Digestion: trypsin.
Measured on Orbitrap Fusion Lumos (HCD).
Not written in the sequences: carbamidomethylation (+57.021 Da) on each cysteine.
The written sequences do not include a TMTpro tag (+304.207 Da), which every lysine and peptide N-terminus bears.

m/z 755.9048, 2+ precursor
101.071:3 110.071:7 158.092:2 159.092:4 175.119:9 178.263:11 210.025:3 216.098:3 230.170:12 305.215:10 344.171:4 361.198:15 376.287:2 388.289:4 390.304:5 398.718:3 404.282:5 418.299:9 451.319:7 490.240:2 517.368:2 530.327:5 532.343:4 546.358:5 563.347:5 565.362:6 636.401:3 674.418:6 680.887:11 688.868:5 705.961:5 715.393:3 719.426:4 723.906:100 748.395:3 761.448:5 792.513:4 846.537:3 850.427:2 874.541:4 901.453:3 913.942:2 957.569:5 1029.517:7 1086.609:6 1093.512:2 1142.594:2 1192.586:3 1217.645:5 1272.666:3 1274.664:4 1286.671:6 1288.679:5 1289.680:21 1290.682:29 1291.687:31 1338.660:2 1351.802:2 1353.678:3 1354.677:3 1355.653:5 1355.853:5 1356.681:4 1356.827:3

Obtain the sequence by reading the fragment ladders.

At charge 2+, a precursor m/z of 755.9048 gives a neutral mass of 1509.795 Da.

The y series is read from the C-terminus and starts from water plus a proton (19.018):
y1 175.119: +156.101 = R
y2 361.198: +186.079 = W
y3 490.240: +129.042 = E
y? 1093.512: +603.272 = a stretch that the mass alone does not identify
From the end of the y ladder to the whole peptide (MH+): 417.29 = L/I with the terminal +304.21

Here is the b series, read from the N-terminus and starting from a proton (1.007):
b1 418.299: +417.292 = L/I with the terminal +304.21
b2 546.358: +128.059 = Q
b3 674.418: +128.060 = Q
b4 761.448: +87.030 = S
b5 874.541: +113.093 = L/I

Between the cleavages of b 874.541 and y 490.240, by the precursor mass: 147.03 = M(+15.99)

The peptide comes out as LQQSLM(+15.99)EWR, calculated mass 1509.793 Da. The ladders do not distinguish L from I.

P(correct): 99%
Fragment annotation: imm(Q) 101.071 | y1-NH3 158.092 | imm(W) 159.092 | y1 175.119 | whole tag 305.215 | y2-NH3 344.171 | y2 361.198 | a1 390.304 | b1 418.299 | y3 490.240 | b2 546.358 | b3 674.418 | p-CH4SO++ 723.906 | b4 761.448 | a5 846.537 | b5 874.541 | y7-CH4SO 901.453 | b6-CH4SO 957.569 | y8-CH4SO 1029.517 | b7-CH4SO 1086.609 | y8 1093.512